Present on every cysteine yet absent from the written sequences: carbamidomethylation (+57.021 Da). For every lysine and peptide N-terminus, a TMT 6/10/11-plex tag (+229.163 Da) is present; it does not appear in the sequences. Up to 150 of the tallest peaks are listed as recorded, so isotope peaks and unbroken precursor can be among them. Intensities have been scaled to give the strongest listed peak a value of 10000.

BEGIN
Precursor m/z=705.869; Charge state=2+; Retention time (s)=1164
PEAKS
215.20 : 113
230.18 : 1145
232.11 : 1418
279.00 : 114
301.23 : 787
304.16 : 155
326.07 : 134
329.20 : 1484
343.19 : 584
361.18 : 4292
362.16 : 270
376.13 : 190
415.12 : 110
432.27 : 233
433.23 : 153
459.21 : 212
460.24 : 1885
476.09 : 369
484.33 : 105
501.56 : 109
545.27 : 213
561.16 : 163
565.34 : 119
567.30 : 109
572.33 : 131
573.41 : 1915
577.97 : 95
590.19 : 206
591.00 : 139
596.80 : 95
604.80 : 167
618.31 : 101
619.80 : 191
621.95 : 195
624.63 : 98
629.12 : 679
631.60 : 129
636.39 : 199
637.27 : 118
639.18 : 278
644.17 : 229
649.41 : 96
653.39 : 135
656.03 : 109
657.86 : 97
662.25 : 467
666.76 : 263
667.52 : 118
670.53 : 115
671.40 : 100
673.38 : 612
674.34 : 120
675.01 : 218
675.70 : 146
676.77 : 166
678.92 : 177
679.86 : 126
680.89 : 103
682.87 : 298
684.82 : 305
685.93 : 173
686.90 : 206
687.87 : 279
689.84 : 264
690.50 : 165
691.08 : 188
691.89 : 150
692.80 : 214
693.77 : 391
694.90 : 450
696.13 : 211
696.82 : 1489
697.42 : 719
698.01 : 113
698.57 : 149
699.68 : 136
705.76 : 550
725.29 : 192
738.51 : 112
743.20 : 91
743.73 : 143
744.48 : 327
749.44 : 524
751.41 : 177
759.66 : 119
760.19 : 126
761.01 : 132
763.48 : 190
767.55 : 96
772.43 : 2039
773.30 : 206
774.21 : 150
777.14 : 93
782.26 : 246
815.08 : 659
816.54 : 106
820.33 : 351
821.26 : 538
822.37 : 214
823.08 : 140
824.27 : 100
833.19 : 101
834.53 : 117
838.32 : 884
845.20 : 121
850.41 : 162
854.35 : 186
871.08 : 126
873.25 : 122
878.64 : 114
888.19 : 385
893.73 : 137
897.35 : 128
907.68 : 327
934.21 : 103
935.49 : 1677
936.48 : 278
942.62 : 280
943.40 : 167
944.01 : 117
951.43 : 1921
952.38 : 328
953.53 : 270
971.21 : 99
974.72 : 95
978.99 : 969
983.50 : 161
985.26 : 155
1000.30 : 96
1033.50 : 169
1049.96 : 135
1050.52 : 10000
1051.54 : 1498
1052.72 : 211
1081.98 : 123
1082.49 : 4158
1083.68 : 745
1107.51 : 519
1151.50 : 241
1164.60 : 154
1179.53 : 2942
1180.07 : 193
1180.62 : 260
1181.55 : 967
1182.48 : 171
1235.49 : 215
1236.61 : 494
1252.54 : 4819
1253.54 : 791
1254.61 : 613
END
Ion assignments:
232.11  y2
361.18  y3
476.09  y4
639.18  y5
838.32  y7
951.43  y8
1082.49  y9
329.20  b1
460.24  b2
573.41  b3
772.43  b5
935.49  b6
1050.52  b7
1179.53  b8
1236.61  b9
343.19  y3-H2O
459.21  y4-NH3
820.33  y7-H2O
821.26  y7-NH3
301.23  a1
432.27  a2
545.27  a3
673.38  a4
744.48  a5
696.82  p-H2O++
362.16  y3 M+1
773.30  b5 M+1
822.37  y7-NH3 M+1
936.48  b6 M+1
952.38  y8 M+1
1051.54  b7 M+1
1083.68  y9 M+1
Candidates:
#1 VMLQAYDEGR, probability 99%
Elemental formula: C58[13C]4H100N15[15N]O19S
Monoisotopic mass: 1409.7176 Da
Share of listed intensity explained: 59%
Bonds covered: 8 of 9
Protein: ATP synthase gamma chain (atpG, P0ABA8)
Protein positions: 155-164
Neutral mass: 1409.723 Da
Order not shown by the fragments: Q4-A5

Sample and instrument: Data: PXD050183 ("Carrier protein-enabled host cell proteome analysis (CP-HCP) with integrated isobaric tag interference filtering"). Species of origin: Escherichia coli. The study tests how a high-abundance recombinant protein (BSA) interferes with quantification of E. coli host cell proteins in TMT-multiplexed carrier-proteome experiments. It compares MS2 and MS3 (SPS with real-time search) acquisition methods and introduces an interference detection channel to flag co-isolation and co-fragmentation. Proteins were subjected to digestion with trypsin. Mass spectrometer Orbitrap Fusion, fragmentation CID. Expect fragment mass errors of up to 0.5 m/z.